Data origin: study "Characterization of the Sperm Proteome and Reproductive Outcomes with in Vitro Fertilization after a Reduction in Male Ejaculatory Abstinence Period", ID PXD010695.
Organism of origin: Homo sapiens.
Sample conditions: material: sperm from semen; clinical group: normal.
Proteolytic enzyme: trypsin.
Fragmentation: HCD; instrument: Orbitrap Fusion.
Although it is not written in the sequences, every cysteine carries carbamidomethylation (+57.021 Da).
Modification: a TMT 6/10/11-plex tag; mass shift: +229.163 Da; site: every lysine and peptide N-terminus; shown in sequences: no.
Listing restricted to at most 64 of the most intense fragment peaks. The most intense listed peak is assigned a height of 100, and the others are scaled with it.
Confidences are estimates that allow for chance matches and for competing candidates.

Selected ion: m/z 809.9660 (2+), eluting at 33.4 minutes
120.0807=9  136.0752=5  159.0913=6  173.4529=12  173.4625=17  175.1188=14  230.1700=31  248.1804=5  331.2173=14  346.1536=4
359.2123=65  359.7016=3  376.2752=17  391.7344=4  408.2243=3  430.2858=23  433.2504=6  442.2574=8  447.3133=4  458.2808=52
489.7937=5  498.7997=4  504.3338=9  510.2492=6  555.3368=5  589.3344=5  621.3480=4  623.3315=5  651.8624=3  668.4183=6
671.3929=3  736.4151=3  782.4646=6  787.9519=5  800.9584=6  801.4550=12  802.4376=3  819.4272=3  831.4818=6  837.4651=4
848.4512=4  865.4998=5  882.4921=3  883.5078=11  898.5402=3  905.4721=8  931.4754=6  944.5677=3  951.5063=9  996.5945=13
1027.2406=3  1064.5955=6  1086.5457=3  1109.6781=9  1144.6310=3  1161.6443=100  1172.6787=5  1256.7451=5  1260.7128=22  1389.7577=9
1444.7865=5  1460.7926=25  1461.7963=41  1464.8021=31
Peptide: EVPLNTIIFMGR
Posterior probability: 0.99
Molecular formula: C71[13C]4H124N17[15N]O19S
Calculated monoisotopic mass: 1617.9115 Da
Error: +3.6 ppm
Intensity explained: 60%
Cleavages seen: 10 of 11
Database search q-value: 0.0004
Protein match: Antithrombin-III (SERPINC1, P01008)
Protein positions: 446-457
Observed mass: 1617.917 Da
Residues the ladder does not order: M10-G11
Interpreted peaks: 1161.64 y10, 359.21 b1, 458.28 b2, 230.17 cleaved tag, 430.29 a2, 1260.71 y11, 331.22 a1, 175.12 y1, 996.59 b7, 801.46 p-NH3++, 883.51 b6, 951.51 y8, 120.08 imm F, 1109.68 b8, 800.96 p-H2O++, 1064.60 y9, 510.25 y4, 668.42 b4, 782.46 b5, 623.33 y5, 1256.75 b9, 865.50 b6-H2O, 555.34 b3, 346.15 y3-NH3, 837.47 y7, 736.42 y6